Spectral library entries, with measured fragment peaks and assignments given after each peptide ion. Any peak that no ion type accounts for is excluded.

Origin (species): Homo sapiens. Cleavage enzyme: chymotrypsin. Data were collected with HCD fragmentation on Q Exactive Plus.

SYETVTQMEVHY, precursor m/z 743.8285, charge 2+
101.071=41 immonium Q
102.055=42 immonium E
110.071=106 immonium H
136.075=124 immonium Y
173.128=40 TV-28 internal
201.123=44 TV internal
213.087=119 ET-18 internal
223.107=999 a2
230.113=56 TQ internal
231.097=42 ET internal
237.134=53 VH internal
251.102=448 b2
293.112=37 YE internal
301.128=45 y2-18
319.139=442 y2
366.177=27 EVH internal
380.145=125 b3
418.208=122 y3
463.181=207 b4-18
481.192=86 b4
490.195=47 TQME internal
497.215=28 MEVH internal
547.250=76 y4
562.250=66 b5-18
678.289=125 y5
788.337=37 y6-18
789.319=54 y6-17
806.348=62 y6
889.385=28 y7-18
907.395=396 y7
1006.465=115 y8
1107.511=149 y9
1218.542=44 y10-18
1236.555=106 y10
Chance of being right: 0.99

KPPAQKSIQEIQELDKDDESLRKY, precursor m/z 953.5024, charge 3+
208.145=55 b2-18
226.155=107 b2
310.181=31 y2
522.310=31 b5
577.297=164 y9(2+)
634.814=33 y10(2+)
650.401=40 b6
666.392=40 y5
691.349=55 y11(2+)
739.402=79 b13(2+)
755.871=40 y12(2+)
795.437=120 y6
811.388=31 y13-17(2+)
853.451=104 b15(2+)
876.439=49 y14(2+)
878.451=134 y22(3+)
910.471=109 y7
910.805=999 y23(3+)
917.501=38 b16(2+)
947.506=305 precursor-18(3+)
975.023=72 b17(2+)
1025.494=99 y8
1032.531=85 b18(2+)
1105.045=68 y18(2+)
1153.580=102 y9
1169.103=53 y19(2+)
1220.678=36 b11
1268.621=131 y10
1317.180=433 y22(2+)
1365.703=51 y23(2+)
1381.678=38 y11
Chance of being right: 0.99

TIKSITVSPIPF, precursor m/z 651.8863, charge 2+
120.081=95 immonium F
157.097=18 SP-28 internal
166.086=74 y1
183.149=26 PI-28 internal
185.092=25 SP internal
187.144=38 a2
201.123=16 SI internal
211.144=16 PI internal
215.138=17 b2
263.138=999 y2
284.160=12 VSP internal
298.175=14 SPI internal
406.746=19 b8-18(2+)
412.255=20 b4-18
430.265=25 b4
464.280=17 b9(2+)
525.337=23 b5-18
543.352=17 b5
560.306=12 y5
626.388=13 b6-18
644.399=14 b6
725.454=29 b7-18
743.465=32 b7
812.488=33 b8-18
830.496=33 b8
927.548=21 b9
1012.638=13 a10
1022.622=32 b10-18
1040.634=64 b10
Chance of being right: 0.99